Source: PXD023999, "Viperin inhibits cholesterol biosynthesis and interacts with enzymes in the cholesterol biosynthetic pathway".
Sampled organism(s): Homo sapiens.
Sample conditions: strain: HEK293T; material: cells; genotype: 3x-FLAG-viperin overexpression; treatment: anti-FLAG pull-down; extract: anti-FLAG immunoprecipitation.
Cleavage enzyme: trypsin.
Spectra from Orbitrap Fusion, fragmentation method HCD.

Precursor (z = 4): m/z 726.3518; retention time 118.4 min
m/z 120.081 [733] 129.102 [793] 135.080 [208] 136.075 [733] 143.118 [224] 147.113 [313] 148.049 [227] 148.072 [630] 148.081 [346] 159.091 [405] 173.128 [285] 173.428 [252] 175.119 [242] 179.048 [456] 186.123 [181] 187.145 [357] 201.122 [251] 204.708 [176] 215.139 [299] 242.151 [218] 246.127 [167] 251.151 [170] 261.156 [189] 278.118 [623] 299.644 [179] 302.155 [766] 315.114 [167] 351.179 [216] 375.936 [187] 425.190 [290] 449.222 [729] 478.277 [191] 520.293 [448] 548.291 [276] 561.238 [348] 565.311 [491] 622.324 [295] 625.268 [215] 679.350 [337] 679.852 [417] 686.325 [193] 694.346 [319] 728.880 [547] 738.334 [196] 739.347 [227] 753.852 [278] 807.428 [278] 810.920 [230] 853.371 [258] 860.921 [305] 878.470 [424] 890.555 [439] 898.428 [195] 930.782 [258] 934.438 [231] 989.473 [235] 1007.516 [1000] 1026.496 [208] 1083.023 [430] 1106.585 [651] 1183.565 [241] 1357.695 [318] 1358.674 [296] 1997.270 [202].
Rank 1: LTDDGHVLDSETYVGGHVEALESGVFR - 99%
Chemical formula: C126H192N34O45; Theoretical neutral mass: 2901.3781 Da; Precursor mass error: +0.0 ppm; Share of listed intensity explained: 42%; Backbone bonds with an ion: 15 of 26; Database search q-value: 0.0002; From protein: DNA polymerase epsilon catalytic subunit A (POLE, Q07864); Species: Homo sapiens; Observed mass: 2901.378 Da; Residues the ladder does not order: L1-T2, D3-V7, D9-E11, T12-Y13, G24-F26
Assigned peaks: y9 at 1007.516, Imm-F at 120.081, Imm-Y at 136.075, y10 at 1106.585, y14^2+ at 728.880, y5 at 565.311, y20^2+ at 1083.023, y8 at 878.470, y13^2+ 13C at 679.852, a2 at 187.145, y13^2+ at 679.350, y6 at 694.346, y13 at 1357.695, y16^2+ at 860.921, b2 at 215.139, y11^2+ at 622.324, y7 at 807.428, y5-NH3 at 548.291, y1 at 175.119, internal VGGH at 351.179, y19^2+ at 1026.496, b7 at 738.334, y4 at 478.277